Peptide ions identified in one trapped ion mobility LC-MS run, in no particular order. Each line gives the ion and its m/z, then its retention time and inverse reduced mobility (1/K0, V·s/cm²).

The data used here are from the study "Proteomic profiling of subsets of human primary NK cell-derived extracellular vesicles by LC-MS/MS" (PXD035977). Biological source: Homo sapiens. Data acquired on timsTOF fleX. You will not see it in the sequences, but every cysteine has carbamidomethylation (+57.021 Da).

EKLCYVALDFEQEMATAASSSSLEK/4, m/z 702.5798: 48.3 min, 1/K0 0.926
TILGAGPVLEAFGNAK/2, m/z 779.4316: 42.2 min, 1/K0 1.057
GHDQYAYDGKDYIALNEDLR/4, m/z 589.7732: 25.7 min, 1/K0 0.861
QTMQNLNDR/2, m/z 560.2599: 9.1 min, 1/K0 0.870
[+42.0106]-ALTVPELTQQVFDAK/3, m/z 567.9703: 42.8 min, 1/K0 0.862
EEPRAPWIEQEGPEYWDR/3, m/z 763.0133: 32.1 min, 1/K0 0.892
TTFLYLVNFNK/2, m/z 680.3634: 43.1 min, 1/K0 0.961
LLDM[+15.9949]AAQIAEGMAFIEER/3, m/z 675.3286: 50.7 min, 1/K0 0.955
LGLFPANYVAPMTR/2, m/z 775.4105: 41.6 min, 1/K0 1.048
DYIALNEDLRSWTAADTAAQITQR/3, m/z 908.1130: 44.0 min, 1/K0 0.978
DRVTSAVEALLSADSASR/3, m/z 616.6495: 42.3 min, 1/K0 0.900
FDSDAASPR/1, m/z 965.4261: 8.8 min, 1/K0 1.274
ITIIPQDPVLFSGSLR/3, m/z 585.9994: 48.6 min, 1/K0 0.863
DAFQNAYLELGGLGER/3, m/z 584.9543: 44.6 min, 1/K0 0.868
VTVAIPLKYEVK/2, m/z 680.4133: 27.2 min, 1/K0 1.035
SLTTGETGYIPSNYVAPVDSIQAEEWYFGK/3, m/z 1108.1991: 52.3 min, 1/K0 1.087
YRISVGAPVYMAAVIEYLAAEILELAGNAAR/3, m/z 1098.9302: 66.0 min, 1/K0 1.263
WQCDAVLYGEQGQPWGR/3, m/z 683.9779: 32.6 min, 1/K0 0.941
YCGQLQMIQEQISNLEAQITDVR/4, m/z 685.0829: 59.7 min, 1/K0 0.904
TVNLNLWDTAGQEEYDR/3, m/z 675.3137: 36.1 min, 1/K0 0.908
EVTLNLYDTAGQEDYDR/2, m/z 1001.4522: 30.8 min, 1/K0 1.086
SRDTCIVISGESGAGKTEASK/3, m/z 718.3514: 10.4 min, 1/K0 0.963
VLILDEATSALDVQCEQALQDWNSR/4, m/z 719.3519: 53.9 min, 1/K0 0.974
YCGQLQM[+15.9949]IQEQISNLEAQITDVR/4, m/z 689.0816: 57.6 min, 1/K0 0.900
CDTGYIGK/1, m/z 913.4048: 9.0 min, 1/K0 1.272